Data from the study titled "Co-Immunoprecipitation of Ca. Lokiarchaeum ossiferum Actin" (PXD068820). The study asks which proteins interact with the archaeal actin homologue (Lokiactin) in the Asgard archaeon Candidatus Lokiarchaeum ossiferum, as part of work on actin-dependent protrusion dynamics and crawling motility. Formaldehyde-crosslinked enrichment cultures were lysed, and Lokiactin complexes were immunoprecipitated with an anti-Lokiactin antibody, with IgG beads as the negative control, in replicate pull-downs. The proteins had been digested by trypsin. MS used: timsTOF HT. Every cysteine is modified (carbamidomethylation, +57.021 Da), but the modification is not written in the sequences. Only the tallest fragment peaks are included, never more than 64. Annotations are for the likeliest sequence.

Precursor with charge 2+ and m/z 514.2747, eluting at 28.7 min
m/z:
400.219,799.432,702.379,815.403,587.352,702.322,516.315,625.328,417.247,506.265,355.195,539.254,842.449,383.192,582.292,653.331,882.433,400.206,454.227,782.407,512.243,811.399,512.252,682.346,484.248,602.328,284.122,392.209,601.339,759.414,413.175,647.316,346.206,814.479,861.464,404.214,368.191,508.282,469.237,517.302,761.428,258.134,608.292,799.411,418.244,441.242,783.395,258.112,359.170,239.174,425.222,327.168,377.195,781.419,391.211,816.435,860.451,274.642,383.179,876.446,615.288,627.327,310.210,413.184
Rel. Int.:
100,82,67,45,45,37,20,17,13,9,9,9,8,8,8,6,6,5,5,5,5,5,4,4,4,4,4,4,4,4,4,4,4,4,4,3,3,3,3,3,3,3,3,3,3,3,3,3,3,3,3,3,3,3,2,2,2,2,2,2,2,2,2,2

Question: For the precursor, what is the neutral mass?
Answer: 1026.535 Da. Working: subtract the proton mass 1.00728 from the m/z, then multiply by 2.

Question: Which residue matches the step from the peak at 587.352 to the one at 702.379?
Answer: For a gap of 115.027, the match is aspartate (D), with residue mass 115.027.

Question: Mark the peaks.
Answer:
- 346.206: y3
- 417.247: y4
- 516.315: y5
- 587.352: y6
- 702.379: y7
- 799.432: y8
- 400.219: y8 2+
- 682.346: b7
- 781.419: y8-H2O
- 782.407: y8-NH3
- 391.211: y8-H2O 2+
- 383.192: PDAV internal
- 582.292: PDAVAQ internal

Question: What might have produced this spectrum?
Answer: DIPDAVAQAK, probability 99%

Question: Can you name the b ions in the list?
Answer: b7.

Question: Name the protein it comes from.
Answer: CoB--CoM heterodisulfide reductase iron-sulfur subunit A (NEF87_003193, A0ABY6HU89), residues 562 to 571 (shared; other genes: 1).

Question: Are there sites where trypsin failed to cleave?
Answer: The peptide contains none.

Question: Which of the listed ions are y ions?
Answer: y3, y4, y5, y6, y7 and y8.